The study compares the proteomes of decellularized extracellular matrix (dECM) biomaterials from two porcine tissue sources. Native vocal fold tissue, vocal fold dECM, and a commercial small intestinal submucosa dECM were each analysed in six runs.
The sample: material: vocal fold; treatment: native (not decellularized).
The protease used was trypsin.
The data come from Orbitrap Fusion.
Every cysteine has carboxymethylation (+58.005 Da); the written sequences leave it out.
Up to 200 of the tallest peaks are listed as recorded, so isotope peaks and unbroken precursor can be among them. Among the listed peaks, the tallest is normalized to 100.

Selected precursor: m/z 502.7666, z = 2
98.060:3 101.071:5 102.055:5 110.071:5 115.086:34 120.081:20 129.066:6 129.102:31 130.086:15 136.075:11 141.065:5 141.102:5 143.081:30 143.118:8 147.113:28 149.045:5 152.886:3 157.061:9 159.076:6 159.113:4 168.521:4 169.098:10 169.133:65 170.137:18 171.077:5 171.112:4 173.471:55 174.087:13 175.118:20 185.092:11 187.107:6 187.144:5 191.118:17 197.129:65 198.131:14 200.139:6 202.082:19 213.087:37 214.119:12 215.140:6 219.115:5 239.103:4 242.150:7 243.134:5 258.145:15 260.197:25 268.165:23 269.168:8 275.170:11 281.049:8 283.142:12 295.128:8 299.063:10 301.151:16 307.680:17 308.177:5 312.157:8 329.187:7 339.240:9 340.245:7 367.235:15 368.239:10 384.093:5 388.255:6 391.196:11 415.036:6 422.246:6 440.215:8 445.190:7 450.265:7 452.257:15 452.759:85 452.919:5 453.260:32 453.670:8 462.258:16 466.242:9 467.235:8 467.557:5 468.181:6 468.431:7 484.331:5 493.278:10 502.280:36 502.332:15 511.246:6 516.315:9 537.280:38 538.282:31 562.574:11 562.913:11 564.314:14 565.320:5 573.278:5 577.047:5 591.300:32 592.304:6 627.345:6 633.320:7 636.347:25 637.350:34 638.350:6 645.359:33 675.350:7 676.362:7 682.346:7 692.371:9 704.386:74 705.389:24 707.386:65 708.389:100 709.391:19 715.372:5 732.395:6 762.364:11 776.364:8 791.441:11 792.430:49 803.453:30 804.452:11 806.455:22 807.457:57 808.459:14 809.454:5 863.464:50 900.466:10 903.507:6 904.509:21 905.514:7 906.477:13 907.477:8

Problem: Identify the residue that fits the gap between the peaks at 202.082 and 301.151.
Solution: The observed gap, 99.069, agrees with the residue mass of valine (V), 99.068.

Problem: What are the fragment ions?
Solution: 147.113 [y1], 260.197 [y2], 462.258 [y4], 591.300 [y5], 704.386 [y6], 803.453 [y7], 202.082 [b2], 301.151 [b3], 129.102 [y1-H2O], 130.086 [y1-NH3], 283.142 [b3-H2O], 174.087 [a2], 102.055 [imm E], 592.304 [y5 M+1], 705.389 [y6 M+1], 804.452 [y7 M+1]

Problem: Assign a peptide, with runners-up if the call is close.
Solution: NSVIESDLK
Confidence in the match: 0.99
Probably mixed in: VPVAVAYQR (2+, m/z 501.79): 175.118 [y1], 197.129 [b2], 367.235 [b4], 466.242 [y3], 537.280 [y4], 636.347 [y5], 707.386 [y6], 806.455 [y7], 903.507 [y8]